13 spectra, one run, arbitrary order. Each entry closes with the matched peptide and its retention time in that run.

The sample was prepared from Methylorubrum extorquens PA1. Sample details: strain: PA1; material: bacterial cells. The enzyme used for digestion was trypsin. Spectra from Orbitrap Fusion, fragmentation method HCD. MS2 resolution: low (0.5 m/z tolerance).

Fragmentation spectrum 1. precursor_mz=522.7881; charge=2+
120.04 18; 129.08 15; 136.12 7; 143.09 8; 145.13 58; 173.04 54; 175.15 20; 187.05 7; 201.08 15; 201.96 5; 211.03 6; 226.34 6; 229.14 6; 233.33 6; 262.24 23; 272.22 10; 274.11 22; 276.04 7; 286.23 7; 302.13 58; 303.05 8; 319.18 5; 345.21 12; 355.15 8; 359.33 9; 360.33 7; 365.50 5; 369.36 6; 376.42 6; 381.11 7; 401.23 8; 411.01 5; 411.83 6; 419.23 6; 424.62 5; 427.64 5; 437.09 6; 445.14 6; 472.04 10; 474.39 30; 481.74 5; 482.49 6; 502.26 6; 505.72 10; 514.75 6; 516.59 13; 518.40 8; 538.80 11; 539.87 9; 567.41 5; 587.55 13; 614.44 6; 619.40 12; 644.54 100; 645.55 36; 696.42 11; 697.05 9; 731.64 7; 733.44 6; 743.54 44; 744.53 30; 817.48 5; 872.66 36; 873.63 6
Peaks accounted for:
| m/z | ion |
|---|---|
| 175.15 | y1 |
| 345.21 | y3 |
| 474.39 | y4 |
| 587.55 | y5 |
| 644.54 | y6 |
| 743.54 | y7 |
| 872.66 | y8 |
| 173.04 | b2 |
| 302.13 | b3 |
| 401.23 | b4 |
| 145.13 | a2 |
| 274.11 | y2 or a3 |
| 645.55 | y6 iso1 |
| 873.63 | y8 iso1 |
Best match: TAEVGLEAVR
Confidence in the match: 99%
Elution time: 40.3 minutes

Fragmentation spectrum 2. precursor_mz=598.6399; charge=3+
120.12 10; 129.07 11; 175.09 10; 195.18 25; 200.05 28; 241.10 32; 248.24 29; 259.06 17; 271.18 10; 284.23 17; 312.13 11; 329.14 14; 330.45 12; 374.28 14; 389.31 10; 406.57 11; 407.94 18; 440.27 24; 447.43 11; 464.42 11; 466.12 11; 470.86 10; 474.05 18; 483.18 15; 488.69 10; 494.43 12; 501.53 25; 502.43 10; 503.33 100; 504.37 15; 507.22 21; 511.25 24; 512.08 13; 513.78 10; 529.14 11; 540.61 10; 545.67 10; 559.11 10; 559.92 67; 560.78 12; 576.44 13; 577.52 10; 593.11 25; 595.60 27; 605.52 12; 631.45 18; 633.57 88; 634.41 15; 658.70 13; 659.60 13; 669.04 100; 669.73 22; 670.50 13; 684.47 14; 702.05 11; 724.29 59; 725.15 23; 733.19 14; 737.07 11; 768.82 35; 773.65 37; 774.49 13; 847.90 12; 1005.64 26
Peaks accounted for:
| m/z | ion |
|---|---|
| 175.09 | y1 |
| 374.28 | y3 |
| 1005.64 | y9 |
| 503.33 | y9++ |
| 559.92 | y10++ |
| 633.57 | y11++ |
| 669.04 | y12++ |
| 733.19 | y13++ |
| 768.82 | y14++ |
| 259.06 | b2 |
| 529.14 | b5 |
| 241.10 | b2-H2O |
| 312.13 | b3-H2O |
| 120.12 | F immonium |
Best match: EEAQAFLGTTEDKKAR
Confidence in the match: 99%
Elution time: 28.0 minutes

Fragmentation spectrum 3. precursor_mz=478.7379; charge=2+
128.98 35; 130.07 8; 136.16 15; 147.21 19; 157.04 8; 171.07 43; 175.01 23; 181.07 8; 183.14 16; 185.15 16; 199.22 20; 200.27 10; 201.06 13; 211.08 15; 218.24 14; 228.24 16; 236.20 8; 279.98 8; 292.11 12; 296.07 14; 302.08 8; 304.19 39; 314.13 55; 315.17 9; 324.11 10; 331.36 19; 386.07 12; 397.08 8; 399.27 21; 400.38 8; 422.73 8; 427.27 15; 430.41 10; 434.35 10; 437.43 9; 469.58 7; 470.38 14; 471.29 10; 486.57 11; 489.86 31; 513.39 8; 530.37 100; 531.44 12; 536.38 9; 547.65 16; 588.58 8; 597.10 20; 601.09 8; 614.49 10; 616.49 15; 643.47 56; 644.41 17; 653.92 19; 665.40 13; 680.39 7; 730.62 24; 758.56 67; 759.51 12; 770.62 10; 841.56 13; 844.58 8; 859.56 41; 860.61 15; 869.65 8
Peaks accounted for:
| m/z | ion |
|---|---|
| 304.19 | y2 |
| 530.37 | y4 |
| 643.47 | y5 |
| 758.56 | y6 |
| 859.56 | y7 |
| 430.41 | y7++ |
| 199.22 | b2 |
| 314.13 | b3 |
| 427.27 | b4 |
| 513.39 | y4-NH3 |
| 171.07 | a2 |
| 531.44 | y4 iso1 |
| 644.41 | y5 iso1 |
| 759.51 | y6 iso1 |
| 860.61 | y7 iso1 |
Best match: PTDLPEER
Confidence in the match: 99%
Elution time: 23.5 minutes

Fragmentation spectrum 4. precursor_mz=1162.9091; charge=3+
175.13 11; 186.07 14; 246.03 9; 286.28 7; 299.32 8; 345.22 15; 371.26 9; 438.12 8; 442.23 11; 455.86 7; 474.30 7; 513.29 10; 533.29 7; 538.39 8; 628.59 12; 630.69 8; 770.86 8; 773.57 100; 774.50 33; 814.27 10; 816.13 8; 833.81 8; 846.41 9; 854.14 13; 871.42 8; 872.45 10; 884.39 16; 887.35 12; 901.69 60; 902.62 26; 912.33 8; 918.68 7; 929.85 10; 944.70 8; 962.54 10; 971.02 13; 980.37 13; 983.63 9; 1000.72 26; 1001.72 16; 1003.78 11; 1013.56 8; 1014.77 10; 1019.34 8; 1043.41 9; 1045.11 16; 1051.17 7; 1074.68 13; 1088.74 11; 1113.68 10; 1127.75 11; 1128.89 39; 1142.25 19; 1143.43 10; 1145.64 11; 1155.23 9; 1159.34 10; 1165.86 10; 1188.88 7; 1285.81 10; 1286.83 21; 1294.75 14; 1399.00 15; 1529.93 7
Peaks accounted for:
| m/z | ion |
|---|---|
| 175.13 | y1 |
| 345.22 | y3 |
| 474.30 | y4 |
| 773.57 | y7 |
| 901.69 | y8 |
| 1000.72 | y9 |
| 1113.68 | y10 |
| 1285.81 | y12 |
| 1399.00 | y13 |
| 1529.93 | y14 |
| 816.13 | y15++ |
| 186.07 | b2 |
| 299.32 | b3 |
| 538.39 | b6 |
| 1045.11 | b20++ |
| 983.63 | y9-NH3 |
| 774.50 | y7 iso1 |
| 902.62 | y8 iso1 |
| 1001.72 | y9 iso1 |
Best match: GKLPAATGGWNDC[Carbamidomethyl]VESVNTMIGDLVQPTTEVAR
Confidence in the match: 99%
Elution time: 96.6 minutes

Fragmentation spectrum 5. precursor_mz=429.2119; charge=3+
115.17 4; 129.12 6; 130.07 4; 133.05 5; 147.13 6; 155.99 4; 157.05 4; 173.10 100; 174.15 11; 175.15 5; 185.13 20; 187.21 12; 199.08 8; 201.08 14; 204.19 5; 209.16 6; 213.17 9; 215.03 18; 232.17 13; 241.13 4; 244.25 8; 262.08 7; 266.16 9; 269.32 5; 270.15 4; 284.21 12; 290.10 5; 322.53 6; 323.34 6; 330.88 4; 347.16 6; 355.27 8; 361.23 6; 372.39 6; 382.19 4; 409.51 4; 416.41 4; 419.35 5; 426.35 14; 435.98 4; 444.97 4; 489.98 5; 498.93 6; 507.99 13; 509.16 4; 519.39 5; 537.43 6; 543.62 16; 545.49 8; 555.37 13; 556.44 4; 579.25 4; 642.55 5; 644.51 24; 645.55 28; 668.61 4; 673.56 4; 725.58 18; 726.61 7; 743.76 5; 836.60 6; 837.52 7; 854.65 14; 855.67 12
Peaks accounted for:
| m/z | ion |
|---|---|
| 147.13 | y1 |
| 284.21 | y2 |
| 355.27 | y3 |
| 426.35 | y4 |
| 555.37 | y5 |
| 725.58 | y7 |
| 854.65 | y8 |
| 507.99 | y9++ |
| 543.62 | y10++ |
| 201.08 | b2 |
| 266.16 | y2-H2O |
| 837.52 | y8-NH3 |
| 173.10 | a2 |
| 244.25 | a3 |
| 556.44 | y5 iso1 |
| 726.61 | y7 iso1 |
Best match: SLAC[Carbamidomethyl]EGIEAAHK
Confidence in the match: 99%
Elution time: 26.4 minutes

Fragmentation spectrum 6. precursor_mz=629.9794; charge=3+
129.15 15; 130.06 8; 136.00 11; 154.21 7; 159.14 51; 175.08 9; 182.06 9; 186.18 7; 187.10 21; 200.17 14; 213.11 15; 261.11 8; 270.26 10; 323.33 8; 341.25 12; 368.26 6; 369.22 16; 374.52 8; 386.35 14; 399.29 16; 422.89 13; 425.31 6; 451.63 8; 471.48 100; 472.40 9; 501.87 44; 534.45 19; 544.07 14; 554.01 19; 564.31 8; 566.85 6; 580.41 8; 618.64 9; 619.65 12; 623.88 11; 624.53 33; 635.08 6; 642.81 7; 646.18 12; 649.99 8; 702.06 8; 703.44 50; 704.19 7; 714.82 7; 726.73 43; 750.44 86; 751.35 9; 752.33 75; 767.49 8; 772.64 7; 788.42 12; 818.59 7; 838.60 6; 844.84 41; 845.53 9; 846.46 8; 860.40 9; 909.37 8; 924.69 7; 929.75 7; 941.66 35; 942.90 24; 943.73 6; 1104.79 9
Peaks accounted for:
| m/z | ion |
|---|---|
| 175.08 | y1 |
| 619.65 | y5 |
| 374.52 | y6++ |
| 422.89 | y7++ |
| 941.66 | y8 |
| 471.48 | y8++ |
| 1104.79 | y9 |
| 646.18 | y10++ |
| 703.44 | y11++ |
| 752.33 | y12++ |
| 501.87 | y12+++ |
| 200.17 | b2 |
| 386.35 | b3 |
| 924.69 | y8-NH3 |
| 544.07 | y9-H2O++ |
| 368.26 | b3-H2O |
| 580.41 | b5-H2O |
| 767.49 | b6-NH3 |
| 369.22 | y9+++ or b3-NH3 |
| 844.84 | y13++ or y7 |
| 136.00 | Y immonium |
| 159.14 | W immonium |
Best match: QAWPDWYPPKEMIAR
Confidence in the match: 99%
Elution time: 72.6 minutes

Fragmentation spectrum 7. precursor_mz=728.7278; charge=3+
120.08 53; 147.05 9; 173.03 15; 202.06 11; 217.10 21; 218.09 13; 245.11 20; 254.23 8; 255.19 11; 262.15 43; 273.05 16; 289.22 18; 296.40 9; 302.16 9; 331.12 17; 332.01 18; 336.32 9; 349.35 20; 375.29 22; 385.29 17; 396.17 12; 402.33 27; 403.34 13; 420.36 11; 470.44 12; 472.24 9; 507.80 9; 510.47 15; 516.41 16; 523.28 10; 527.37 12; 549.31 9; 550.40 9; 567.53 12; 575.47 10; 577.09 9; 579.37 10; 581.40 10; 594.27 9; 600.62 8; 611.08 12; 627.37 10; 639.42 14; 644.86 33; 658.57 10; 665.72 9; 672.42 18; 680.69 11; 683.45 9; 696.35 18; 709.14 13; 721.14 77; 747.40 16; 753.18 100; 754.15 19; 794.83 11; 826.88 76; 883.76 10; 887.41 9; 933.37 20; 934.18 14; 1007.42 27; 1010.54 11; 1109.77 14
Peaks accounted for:
| m/z | ion |
|---|---|
| 147.05 | y1 |
| 289.22 | y3 |
| 402.33 | y4 |
| 1109.77 | y11 |
| 753.18 | y15++ |
| 826.88 | y16++ |
| 262.15 | b2 |
| 349.35 | b3 |
| 420.36 | b4 |
| 385.29 | y4-NH3 |
| 245.11 | b2-NH3 |
| 331.12 | b3-H2O |
| 120.08 | F immonium |
Best match: FNSAIFPGLQGGPLM[Oxidation]HVIAAK
Confidence in the match: 98%
Elution time: 81.6 minutes

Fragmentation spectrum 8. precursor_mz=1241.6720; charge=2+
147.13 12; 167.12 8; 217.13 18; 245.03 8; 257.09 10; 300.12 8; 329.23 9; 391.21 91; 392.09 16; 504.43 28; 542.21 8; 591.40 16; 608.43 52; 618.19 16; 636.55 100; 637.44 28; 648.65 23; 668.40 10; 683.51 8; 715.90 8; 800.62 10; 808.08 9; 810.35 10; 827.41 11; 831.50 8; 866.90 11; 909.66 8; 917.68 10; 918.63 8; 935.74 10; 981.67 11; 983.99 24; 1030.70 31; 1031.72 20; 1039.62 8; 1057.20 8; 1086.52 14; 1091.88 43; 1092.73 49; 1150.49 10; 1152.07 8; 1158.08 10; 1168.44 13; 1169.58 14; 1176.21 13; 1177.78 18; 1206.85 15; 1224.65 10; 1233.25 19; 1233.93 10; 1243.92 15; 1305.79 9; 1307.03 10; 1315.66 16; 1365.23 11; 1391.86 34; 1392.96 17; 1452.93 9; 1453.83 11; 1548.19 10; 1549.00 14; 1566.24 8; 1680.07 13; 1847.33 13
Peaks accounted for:
| m/z | ion |
|---|---|
| 147.13 | y1 |
| 391.21 | y3 |
| 504.43 | y4 |
| 591.40 | y5 |
| 648.65 | y6 |
| 935.74 | y9 |
| 1091.88 | y11 |
| 1206.85 | y12 |
| 1305.79 | y13 |
| 1452.93 | y14 |
| 1566.24 | y15 |
| 1847.33 | y18 |
| 300.12 | b3 |
| 636.55 | b7 |
| 917.68 | b10 |
| 1030.70 | b11 |
| 1177.78 | b12 |
| 1391.86 | b14 |
| 831.50 | y8-NH3 |
| 1549.00 | y15-NH3 |
| 167.12 | b2-H2O |
| 608.43 | a7 |
| 392.09 | y3 iso1 |
| 637.44 | b7 iso1 |
| 1031.72 | b11 iso1 |
| 1392.96 | b14 iso1 |
Best match: AIDAAGHPALLFVDGVSSIGSLPFK
Confidence in the match: 99%
Elution time: 101.2 minutes

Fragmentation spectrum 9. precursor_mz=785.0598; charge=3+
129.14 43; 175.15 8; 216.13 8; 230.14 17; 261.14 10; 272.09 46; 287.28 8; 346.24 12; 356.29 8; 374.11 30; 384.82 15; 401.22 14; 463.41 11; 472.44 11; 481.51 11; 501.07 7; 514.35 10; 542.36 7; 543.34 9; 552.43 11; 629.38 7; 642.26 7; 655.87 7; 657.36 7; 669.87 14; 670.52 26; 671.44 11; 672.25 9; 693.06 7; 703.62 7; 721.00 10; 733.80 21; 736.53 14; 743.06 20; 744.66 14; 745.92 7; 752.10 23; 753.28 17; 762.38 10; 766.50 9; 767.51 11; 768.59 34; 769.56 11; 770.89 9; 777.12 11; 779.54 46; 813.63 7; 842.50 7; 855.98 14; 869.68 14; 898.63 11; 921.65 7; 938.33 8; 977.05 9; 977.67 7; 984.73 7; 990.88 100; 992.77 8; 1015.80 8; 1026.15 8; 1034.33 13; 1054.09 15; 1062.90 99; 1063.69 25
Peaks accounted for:
| m/z | ion |
|---|---|
| 175.15 | y1 |
| 401.22 | y3 |
| 472.44 | y4 |
| 543.34 | y5 |
| 272.09 | y5++ |
| 768.59 | y7 |
| 384.82 | y7++ |
| 984.73 | y9 |
| 669.87 | y13++ |
| 898.63 | y17++ |
| 990.88 | y19++ |
| 1034.33 | y20++ |
| 1062.90 | y21++ |
| 230.14 | b2 |
| 287.28 | b3 |
| 374.11 | b4 |
| 1015.80 | b10 |
| 743.06 | b15++ |
| 977.05 | b20++ |
| 356.29 | b4-H2O |
| 346.24 | a4 |
| 733.80 | y14++ or b15-H2O++ |
| 779.54 | p-H2O+++ |
| 769.56 | y7 iso1 |
Best match: TKGSPSITDKPAGEDTPQAAPER
Confidence in the match: 99%
Elution time: 25.6 minutes

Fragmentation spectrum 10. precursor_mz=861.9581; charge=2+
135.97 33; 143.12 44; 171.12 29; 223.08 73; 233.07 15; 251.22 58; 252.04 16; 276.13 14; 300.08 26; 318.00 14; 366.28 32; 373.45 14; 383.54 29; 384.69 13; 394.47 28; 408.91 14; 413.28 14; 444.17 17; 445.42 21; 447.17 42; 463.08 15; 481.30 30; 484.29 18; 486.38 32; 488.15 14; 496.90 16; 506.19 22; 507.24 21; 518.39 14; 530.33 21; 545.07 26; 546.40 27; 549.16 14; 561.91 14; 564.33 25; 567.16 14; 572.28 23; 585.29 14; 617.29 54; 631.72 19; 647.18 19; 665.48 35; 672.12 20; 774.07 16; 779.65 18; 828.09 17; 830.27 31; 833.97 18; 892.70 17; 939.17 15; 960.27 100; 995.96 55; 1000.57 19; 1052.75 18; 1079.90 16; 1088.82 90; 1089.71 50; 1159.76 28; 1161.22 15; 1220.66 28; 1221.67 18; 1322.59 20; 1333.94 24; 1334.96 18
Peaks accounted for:
| m/z | ion |
|---|---|
| 779.65 | y6 |
| 892.70 | y7 |
| 447.17 | y7++ |
| 1088.82 | y9 |
| 545.07 | y9++ |
| 1159.76 | y10 |
| 1322.59 | y11 |
| 171.12 | b2 |
| 300.08 | b3 |
| 564.33 | b5 |
| 546.40 | b5-H2O |
| 617.29 | b6-H2O |
| 143.12 | a2 |
| 135.97 | Y immonium |
| 1089.71 | y9 iso1 |
Best match: AVETYAPVIQEYLAR
Confidence in the match: 98%
Elution time: 82.3 minutes

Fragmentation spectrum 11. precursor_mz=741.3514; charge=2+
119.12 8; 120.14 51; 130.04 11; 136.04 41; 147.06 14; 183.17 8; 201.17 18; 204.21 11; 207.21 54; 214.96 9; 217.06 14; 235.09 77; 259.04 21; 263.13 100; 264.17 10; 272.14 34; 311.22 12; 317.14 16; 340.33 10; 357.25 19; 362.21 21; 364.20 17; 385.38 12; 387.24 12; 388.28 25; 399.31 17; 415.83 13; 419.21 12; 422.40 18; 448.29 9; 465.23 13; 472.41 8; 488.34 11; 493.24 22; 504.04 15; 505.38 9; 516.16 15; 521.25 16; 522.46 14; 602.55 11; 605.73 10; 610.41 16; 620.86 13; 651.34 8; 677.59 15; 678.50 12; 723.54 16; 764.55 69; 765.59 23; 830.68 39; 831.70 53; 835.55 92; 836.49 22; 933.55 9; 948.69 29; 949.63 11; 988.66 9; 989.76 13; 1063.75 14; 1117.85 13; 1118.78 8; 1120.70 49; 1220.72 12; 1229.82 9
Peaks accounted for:
| m/z | ion |
|---|---|
| 147.06 | y1 |
| 317.14 | y3 |
| 388.28 | y4 |
| 677.59 | y6 |
| 764.55 | y7 |
| 835.55 | y8 |
| 948.69 | y9 |
| 1063.75 | y10 |
| 1120.70 | y11 |
| 610.41 | y12++ |
| 263.13 | b2 |
| 362.21 | b3 |
| 419.21 | b4 |
| 235.09 | a2 |
| 765.59 | y7 iso1 |
| 836.49 | y8 iso1 |
| 949.63 | y9 iso1 |
Best match: FDVGDLASC[Carbamidomethyl]EAGIK
Confidence in the match: 99%
Elution time: 70.8 minutes

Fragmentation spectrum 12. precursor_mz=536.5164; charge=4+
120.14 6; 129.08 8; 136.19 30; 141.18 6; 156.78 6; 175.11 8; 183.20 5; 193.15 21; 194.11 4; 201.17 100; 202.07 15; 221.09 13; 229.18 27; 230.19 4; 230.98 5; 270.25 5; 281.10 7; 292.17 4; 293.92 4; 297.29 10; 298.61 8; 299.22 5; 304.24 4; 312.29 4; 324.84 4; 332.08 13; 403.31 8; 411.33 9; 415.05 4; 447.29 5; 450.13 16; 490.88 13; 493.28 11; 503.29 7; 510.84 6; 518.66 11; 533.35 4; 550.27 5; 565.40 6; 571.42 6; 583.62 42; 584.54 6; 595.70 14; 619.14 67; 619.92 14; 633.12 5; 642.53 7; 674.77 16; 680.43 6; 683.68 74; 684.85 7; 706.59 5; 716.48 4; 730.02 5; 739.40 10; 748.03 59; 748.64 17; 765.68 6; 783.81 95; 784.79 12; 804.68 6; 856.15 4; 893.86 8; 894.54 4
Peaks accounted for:
| m/z | ion |
|---|---|
| 175.11 | y1 |
| 312.29 | y2 |
| 411.33 | y3 |
| 583.62 | y10++ |
| 619.14 | y11++ |
| 683.68 | y12++ |
| 748.03 | y13++ |
| 783.81 | y14++ |
| 229.18 | b2 |
| 518.66 | b10++ |
| 201.17 | a2 |
| 136.19 | Y immonium |
Best match: DLEGYAEEAGERLDALVHR
Confidence in the match: 99%
Elution time: 87.6 minutes

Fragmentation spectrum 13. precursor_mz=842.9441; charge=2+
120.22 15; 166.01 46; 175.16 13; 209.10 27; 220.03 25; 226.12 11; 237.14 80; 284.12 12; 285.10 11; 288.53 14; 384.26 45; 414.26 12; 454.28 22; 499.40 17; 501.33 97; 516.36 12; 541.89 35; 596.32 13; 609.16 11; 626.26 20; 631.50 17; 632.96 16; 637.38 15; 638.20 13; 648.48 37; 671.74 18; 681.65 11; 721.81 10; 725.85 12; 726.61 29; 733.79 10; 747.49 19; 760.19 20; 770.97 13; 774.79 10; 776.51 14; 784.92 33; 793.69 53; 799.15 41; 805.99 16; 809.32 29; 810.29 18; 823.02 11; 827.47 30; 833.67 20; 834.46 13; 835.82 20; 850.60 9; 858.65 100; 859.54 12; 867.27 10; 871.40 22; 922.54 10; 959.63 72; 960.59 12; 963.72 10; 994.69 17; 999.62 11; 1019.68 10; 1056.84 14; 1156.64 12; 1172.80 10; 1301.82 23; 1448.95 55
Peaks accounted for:
| m/z | ion |
|---|---|
| 175.16 | y1 |
| 501.33 | y4 |
| 648.48 | y5 |
| 858.65 | y7 |
| 959.63 | y8 |
| 1301.82 | y11 |
| 1448.95 | y12 |
| 793.69 | y13++ |
| 237.14 | b2 |
| 384.26 | b3 |
| 499.40 | b4 |
| 726.61 | b6 |
| 827.47 | b7 |
| 414.26 | b7++ |
| 631.50 | y5-NH3 |
| 596.32 | b5-NH3 |
| 1019.68 | b9-H2O |
| 209.10 | a2 |
| 120.22 | F immonium |
| 859.54 | y7 iso1 |
| 960.59 | y8 iso1 |
Best match: VHFDNLTPLFPTQR
Confidence in the match: 99%
Elution time: 70.7 minutes